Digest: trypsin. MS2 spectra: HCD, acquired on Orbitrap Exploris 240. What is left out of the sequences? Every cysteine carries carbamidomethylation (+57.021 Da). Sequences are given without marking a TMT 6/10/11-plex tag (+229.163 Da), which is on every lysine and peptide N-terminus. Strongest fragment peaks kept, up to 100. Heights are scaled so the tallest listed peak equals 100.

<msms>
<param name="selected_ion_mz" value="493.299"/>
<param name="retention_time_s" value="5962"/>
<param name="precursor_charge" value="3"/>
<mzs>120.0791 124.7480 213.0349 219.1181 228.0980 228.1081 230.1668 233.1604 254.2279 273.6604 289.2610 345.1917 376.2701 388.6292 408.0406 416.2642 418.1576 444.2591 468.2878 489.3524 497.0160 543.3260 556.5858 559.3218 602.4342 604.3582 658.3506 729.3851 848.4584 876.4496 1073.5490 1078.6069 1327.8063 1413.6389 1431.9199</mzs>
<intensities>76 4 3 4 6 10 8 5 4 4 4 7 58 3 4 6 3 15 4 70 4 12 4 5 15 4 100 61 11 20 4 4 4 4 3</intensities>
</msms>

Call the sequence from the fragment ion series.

At charge 3+, a precursor m/z of 493.299 gives a neutral mass of 1476.875 Da.

Beginning at water plus a proton (19.018), read the y ions from the C-terminus:
y1 376.2701: +357.2523 = K(+229.16)
y2 489.3524: +113.0823 = L/I
y3 602.4342: +113.0818 = L/I
The gap from the last y ion to the whole peptide (MH+) is 875.45, which corresponds to a gap, not read here

Start at 1.007 (a proton) and follow the b series from the N-terminus:
b1 345.1917: +344.1844 = D with the terminal +229.16
b2 444.2591: +99.0674 = V
b3 543.3260: +99.0669 = V
b4 658.3506: +115.0246 = D
b5 729.3851: +71.0345 = A
b6 876.4496: +147.0645 = F
Going from the last b ion to the whole peptide (MH+ minus water): 583.42 = a gap, not read here

Sequence matched: DVVDAFLLK (theoretical mass 1476.896 Da). Caveat: nothing in these steps tells L from I.

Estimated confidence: 99%
Ions assigned: {"F immonium": 120.0791, "whole tag": 230.1668, "b1": 345.1917, "y1": 376.2701, "a2": 416.2642, "b2": 444.2591, "y6++": 468.2878, "y2": 489.3524, "b3": 543.3260, "y3": 602.4342, "b4": 658.3506, "b5": 729.3851, "a6": 848.4584, "b6": 876.4496}